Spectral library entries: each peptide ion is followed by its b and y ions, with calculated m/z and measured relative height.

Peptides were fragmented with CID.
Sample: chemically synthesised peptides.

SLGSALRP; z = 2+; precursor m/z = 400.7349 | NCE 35
pico m/z 116.071, int. 40 "y1"
pico m/z 201.123, int. 460 "b2"
pico m/z 258.145, int. 60 "b3"
pico m/z 272.172, int. 100 "y2"
pico m/z 300.677, int. 40 "y6^2+"
pico m/z 343.203, int. 170 "b7^2+"
pico m/z 345.177, int. 80 "b4"
pico m/z 357.219, int. 90 "y7^2+"
pico m/z 385.256, int. 230 "y3"
pico m/z 416.214, int. 60 "b5"
pico m/z 456.293, int. 140 "y4"
pico m/z 529.298, int. 50 "b6"
pico m/z 543.325, int. 80 "y5"
pico m/z 600.346, int. 999 "y6"
pico m/z 685.399, int. 460 "b7"

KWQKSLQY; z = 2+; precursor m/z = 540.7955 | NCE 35
pico m/z 182.081, int. 210 "y1"
pico m/z 310.140, int. 140 "y2"
pico m/z 315.182, int. 170 "b2"
pico m/z 319.679, int. 20 "y5^2+"
pico m/z 329.687, int. 80 "b5^2+"
pico m/z 386.229, int. 80 "b6^2+"
pico m/z 423.224, int. 100 "y3"
pico m/z 443.240, int. 420 "b3"
pico m/z 450.259, int. 689 "b7^2+"
pico m/z 476.748, int. 220 "y7^2+"
pico m/z 510.256, int. 110 "y4"
pico m/z 571.335, int. 210 "b4"
pico m/z 638.351, int. 290 "y5"
pico m/z 658.367, int. 30 "b5"
pico m/z 766.409, int. 370 "y6"
pico m/z 771.451, int. 400 "b6"
pico m/z 899.510, int. 190 "b7"
pico m/z 952.489, int. 999 "y7"

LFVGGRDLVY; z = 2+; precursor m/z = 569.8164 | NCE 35
pico m/z 182.081, int. 320 "y1"
pico m/z 261.160, int. 569 "b2"
pico m/z 281.150, int. 180 "y2"
pico m/z 315.690, int. 50 "b6^2+"
pico m/z 360.228, int. 170 "b3"
pico m/z 361.695, int. 40 "y6^2+"
pico m/z 390.206, int. 20 "y7^2+"
pico m/z 394.234, int. 10 "y3"
pico m/z 417.250, int. 50 "b4"
pico m/z 429.745, int. 250 "b8^2+"
pico m/z 439.740, int. 390 "y8^2+"
pico m/z 479.279, int. 939 "b9^2+"
pico m/z 509.261, int. 20 "y4"
pico m/z 513.274, int. 90 "y9^2+"
pico m/z 630.372, int. 50 "b6"
pico m/z 665.362, int. 20 "y5"
pico m/z 722.383, int. 160 "y6"
pico m/z 745.399, int. 50 "b7"
pico m/z 779.405, int. 749 "y7"
pico m/z 858.483, int. 480 "b8"
pico m/z 878.473, int. 999 "y8"
pico m/z 957.552, int. 859 "b9"
pico m/z 1025.542, int. 30 "y9"

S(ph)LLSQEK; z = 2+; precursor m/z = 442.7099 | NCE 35
pico m/z 281.090, int. 10 "b2"
pico m/z 394.174, int. 999 "b3"
pico m/z 491.246, int. 80 "y4"
pico m/z 604.330, int. 60 "y5"

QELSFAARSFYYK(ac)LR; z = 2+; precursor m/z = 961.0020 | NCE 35
pico m/z 288.203, int. 10 "y2"
pico m/z 371.193, int. 50 "b3"
pico m/z 458.309, int. 30 "y3"
pico m/z 569.288, int. 30 "b10^2+"
pico m/z 587.822, int. 40 "y8^2+"
pico m/z 605.293, int. 30 "b5"
pico m/z 621.372, int. 80 "y4"
pico m/z 623.341, int. 20 "y9^2+"
pico m/z 650.820, int. 30 "b11^2+"
pico m/z 658.859, int. 60 "y10^2+"
pico m/z 732.351, int. 40 "b12^2+"
pico m/z 747.367, int. 10 "b7"
pico m/z 775.909, int. 60 "y12^2+"
pico m/z 784.435, int. 130 "y5"
pico m/z 817.404, int. 30 "b13^2+"
pico m/z 832.451, int. 999 "y13^2+"
pico m/z 873.946, int. 20 "b14^2+"
pico m/z 896.973, int. 60 "y14^2+"
pico m/z 903.468, int. 90 "b8"
pico m/z 931.504, int. 220 "y6"
pico m/z 990.500, int. 10 "b9"
pico m/z 1018.536, int. 400 "y7"
pico m/z 1137.569, int. 70 "b10"
pico m/z 1300.632, int. 170 "b11"
pico m/z 1316.711, int. 30 "y10"
pico m/z 1463.779, int. 170 "y11"
pico m/z 1633.801, int. 80 "b13"
pico m/z 1746.885, int. 220 "b14"

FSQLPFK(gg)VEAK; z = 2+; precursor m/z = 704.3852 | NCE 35
pico m/z 218.150, int. 20 "y2"
pico m/z 347.193, int. 30 "y3"
pico m/z 363.166, int. 130 "b3"
pico m/z 446.261, int. 50 "y4"
pico m/z 466.764, int. 60 "y7^2+"
pico m/z 476.250, int. 150 "b4"
pico m/z 523.306, int. 10 "y8^2+"
pico m/z 573.303, int. 10 "b5"
pico m/z 587.335, int. 60 "y9^2+"
pico m/z 631.332, int. 40 "b10^2+"
pico m/z 688.399, int. 30 "y5"
pico m/z 835.467, int. 30 "y6"
pico m/z 932.520, int. 999 "y7"
pico m/z 962.509, int. 30 "b7"
pico m/z 1045.604, int. 140 "y8"
pico m/z 1061.578, int. 40 "b8"
pico m/z 1190.620, int. 30 "b9"
pico m/z 1261.658, int. 20 "b10"

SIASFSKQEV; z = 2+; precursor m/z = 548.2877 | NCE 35
pico m/z 201.123, int. 260 "b2"
pico m/z 247.129, int. 60 "y2"
pico m/z 272.160, int. 130 "b3"
pico m/z 359.193, int. 90 "b4"
pico m/z 369.195, int. 20 "y6^2+"
pico m/z 375.187, int. 50 "y3"
pico m/z 412.711, int. 20 "y7^2+"
pico m/z 425.227, int. 70 "b8^2+"
pico m/z 448.230, int. 190 "y8^2+"
pico m/z 489.748, int. 999 "b9^2+"
pico m/z 503.282, int. 160 "y4"
pico m/z 504.772, int. 60 "y9^2+"
pico m/z 506.261, int. 80 "b5"
pico m/z 590.314, int. 380 "y5"
pico m/z 593.293, int. 60 "b6"
pico m/z 721.388, int. 110 "b7"
pico m/z 737.383, int. 240 "y6"
pico m/z 824.415, int. 320 "y7"
pico m/z 849.446, int. 270 "b8"
pico m/z 895.452, int. 679 "y8"
pico m/z 978.489, int. 320 "b9"

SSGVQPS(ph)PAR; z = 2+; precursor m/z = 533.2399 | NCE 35
pico m/z 175.119, int. 30 "y1"
pico m/z 232.093, int. 30 "b3"
pico m/z 304.134, int. 20 "y5^2+"
pico m/z 331.161, int. 220 "b4"
pico m/z 343.209, int. 60 "y3"
pico m/z 368.163, int. 30 "y6^2+"
pico m/z 417.697, int. 30 "y7^2+"
pico m/z 446.208, int. 100 "y8^2+"
pico m/z 459.220, int. 420 "b5"
pico m/z 489.724, int. 50 "y9^2+"
pico m/z 510.207, int. 110 "y4"
pico m/z 607.260, int. 999 "y5"
pico m/z 723.271, int. 20 "b7"
pico m/z 735.319, int. 140 "y6"
pico m/z 834.387, int. 20 "y7"
pico m/z 891.408, int. 40 "y8"

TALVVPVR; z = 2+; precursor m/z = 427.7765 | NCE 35
pico m/z 173.092, int. 290 "b2"
pico m/z 175.119, int. 50 "y1"
pico m/z 285.192, int. 20 "y5^2+"
pico m/z 286.176, int. 390 "b3"
pico m/z 341.734, int. 699 "y6^2+"
pico m/z 371.240, int. 390 "y3"
pico m/z 377.253, int. 70 "y7^2+"
pico m/z 385.245, int. 729 "b4"
pico m/z 470.309, int. 999 "y4"
pico m/z 484.313, int. 250 "b5"
pico m/z 569.377, int. 749 "y5"
pico m/z 682.461, int. 729 "y6"

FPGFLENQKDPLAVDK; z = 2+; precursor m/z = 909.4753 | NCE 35
pico m/z 302.150, int. 27 "b3"
pico m/z 361.208, int. 53 "y3"
pico m/z 432.245, int. 93 "y4"
pico m/z 449.218, int. 27 "b4"
pico m/z 545.329, int. 27 "y5"
pico m/z 562.302, int. 40 "b5"
pico m/z 564.306, int. 13 "y10^2+"
pico m/z 588.788, int. 40 "b10^2+"
pico m/z 628.828, int. 40 "y11^2+"
pico m/z 642.382, int. 999 "y6"
pico m/z 685.370, int. 40 "y12^2+"
pico m/z 691.345, int. 53 "b6"
pico m/z 693.856, int. 40 "b12^2+"
pico m/z 729.375, int. 120 "b13^2+"
pico m/z 757.409, int. 133 "y7"
pico m/z 758.904, int. 80 "y13^2+"
pico m/z 778.909, int. 186 "b14^2+"
pico m/z 787.415, int. 333 "y14^2+"
pico m/z 805.388, int. 53 "b7"
pico m/z 836.422, int. 466 "b15^2+"
pico m/z 885.504, int. 120 "y8"
pico m/z 933.446, int. 80 "b8"
pico m/z 1013.563, int. 40 "y9"
pico m/z 1061.542, int. 146 "b9"
pico m/z 1127.605, int. 160 "y10"
pico m/z 1176.568, int. 893 "b10"
pico m/z 1256.648, int. 107 "y11"
pico m/z 1369.732, int. 93 "y12"
pico m/z 1386.705, int. 80 "b12"
pico m/z 1457.742, int. 107 "b13"
pico m/z 1556.811, int. 120 "b14"
pico m/z 1573.822, int. 40 "y14"
pico m/z 1671.838, int. 40 "b15"

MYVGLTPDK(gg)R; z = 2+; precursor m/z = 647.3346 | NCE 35
pico m/z 295.111, int. 220 "b2"
pico m/z 365.696, int. 40 "y5^2+"
pico m/z 394.180, int. 150 "b3"
pico m/z 417.257, int. 390 "y2"
pico m/z 422.238, int. 20 "y6^2+"
pico m/z 450.749, int. 20 "y7^2+"
pico m/z 451.201, int. 70 "b4"
pico m/z 500.283, int. 509 "y8^2+"
pico m/z 532.284, int. 30 "y3"
pico m/z 560.279, int. 50 "b9^2+"
pico m/z 564.285, int. 260 "b5"
pico m/z 581.814, int. 60 "y9^2+"
pico m/z 629.337, int. 999 "y4"
pico m/z 665.333, int. 200 "b6"
pico m/z 730.384, int. 799 "y5"
pico m/z 843.468, int. 180 "y6"
pico m/z 877.412, int. 130 "b8"
pico m/z 900.490, int. 559 "y7"
pico m/z 999.558, int. 190 "y8"
pico m/z 1119.550, int. 30 "b9"

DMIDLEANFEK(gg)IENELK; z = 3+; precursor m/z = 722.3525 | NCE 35
pico m/z 247.075, int. 70 "b2"
pico m/z 360.159, int. 40 "b3"
pico m/z 475.186, int. 30 "b4"
pico m/z 494.277, int. 30 "y7^2+"
pico m/z 503.282, int. 20 "y4"
pico m/z 558.798, int. 20 "y8^2+"
pico m/z 588.270, int. 40 "b5"
pico m/z 632.325, int. 80 "y5"
pico m/z 689.354, int. 50 "y10^2+"
pico m/z 710.824, int. 30 "b11^2+"
pico m/z 745.409, int. 30 "y6"
pico m/z 788.349, int. 10 "b7"
pico m/z 789.394, int. 100 "y12^2+"
pico m/z 845.936, int. 90 "y13^2+"
pico m/z 903.449, int. 360 "y14^2+"
pico m/z 959.991, int. 999 "y15^2+"

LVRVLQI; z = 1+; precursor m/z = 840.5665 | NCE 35
pico m/z 369.261, int. 90 "b3"
pico m/z 468.329, int. 30 "b4"
pico m/z 581.413, int. 70 "b5"
pico m/z 628.414, int. 30 "y5"
pico m/z 709.472, int. 250 "b6"
pico m/z 727.482, int. 999 "y6"

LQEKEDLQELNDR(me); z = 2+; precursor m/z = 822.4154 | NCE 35
pico m/z 242.150, int. 40 "b2"
pico m/z 304.162, int. 30 "y2"
pico m/z 371.193, int. 70 "b3"
pico m/z 418.204, int. 90 "y3"
pico m/z 428.724, int. 20 "b7^2+"
pico m/z 499.287, int. 30 "b4"
pico m/z 531.289, int. 330 "y4"
pico m/z 557.275, int. 40 "b9^2+"
pico m/z 613.817, int. 20 "b10^2+"
pico m/z 628.330, int. 190 "b5"
pico m/z 637.323, int. 140 "y10^2+"
pico m/z 660.331, int. 310 "y5"
pico m/z 701.844, int. 509 "y11^2+"
pico m/z 743.357, int. 210 "b6"
pico m/z 765.873, int. 999 "y12^2+"
pico m/z 788.390, int. 340 "y6"
pico m/z 856.441, int. 100 "b7"
pico m/z 901.474, int. 320 "y7"
pico m/z 984.500, int. 100 "b8"
pico m/z 1016.501, int. 589 "y8"
pico m/z 1113.542, int. 80 "b9"
pico m/z 1145.543, int. 519 "y9"
pico m/z 1226.626, int. 100 "b10"
pico m/z 1273.638, int. 200 "y10"
pico m/z 1402.681, int. 220 "y11"
pico m/z 1455.696, int. 140 "b12"